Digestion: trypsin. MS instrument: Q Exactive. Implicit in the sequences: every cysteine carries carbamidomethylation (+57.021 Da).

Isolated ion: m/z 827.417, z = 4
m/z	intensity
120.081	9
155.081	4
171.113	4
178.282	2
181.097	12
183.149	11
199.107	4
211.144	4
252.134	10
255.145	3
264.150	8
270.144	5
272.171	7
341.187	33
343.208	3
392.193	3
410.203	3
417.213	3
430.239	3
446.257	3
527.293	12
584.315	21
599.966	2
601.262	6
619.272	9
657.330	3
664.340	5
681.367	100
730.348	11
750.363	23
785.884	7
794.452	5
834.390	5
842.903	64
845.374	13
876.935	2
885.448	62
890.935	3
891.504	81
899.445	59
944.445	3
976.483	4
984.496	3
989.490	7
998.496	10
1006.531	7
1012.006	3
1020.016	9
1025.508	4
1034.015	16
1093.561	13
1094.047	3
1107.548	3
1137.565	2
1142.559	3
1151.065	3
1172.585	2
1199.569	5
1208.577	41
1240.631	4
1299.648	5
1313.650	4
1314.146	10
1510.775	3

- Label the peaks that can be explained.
  272.171	y2
343.208	y3
430.239	y4
527.293	y5
264.150	y5(2+)
584.315	y6
681.367	y7
341.187	y7(2+)
794.452	y8
891.504	y9
446.257	y9(2+)
1006.531	y10
1093.561	y11
1240.631	y12
984.496	y29(3+)
730.348	b7
845.374	b8
944.445	b9
1313.650	b12
657.330	b12(2+)
750.363	b14(2+)
785.884	b15(2+)
842.903	b16(2+)
899.445	b17(2+)
599.966	b17(3+)
998.496	b19(2+)
1034.015	b20(2+)
1107.548	b21(2+)
1151.065	b22(2+)
1208.577	b23(2+)
255.145	y2-NH3
664.340	y7-NH3
1025.508	b10-H2O
834.390	b16-NH3(2+)
890.935	b17-NH3(2+)
1142.559	b22-NH3(2+)
1199.569	b23-H2O(2+)
155.081	PG internal
171.113	PT-CO internal
181.097	PT-H2O internal
183.149	IP-CO internal
199.107	PT internal
211.144	IP internal
252.134	PGP internal
270.144	PTA internal
410.203	PGPSA internal
417.213	PTAF internal
619.272	PTAFSD internal
120.081	Imm-F

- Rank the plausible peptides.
  RAQTSADDVVNRADANIPTAFSDPLPGPSAPR
Match confidence: almost certain, 99%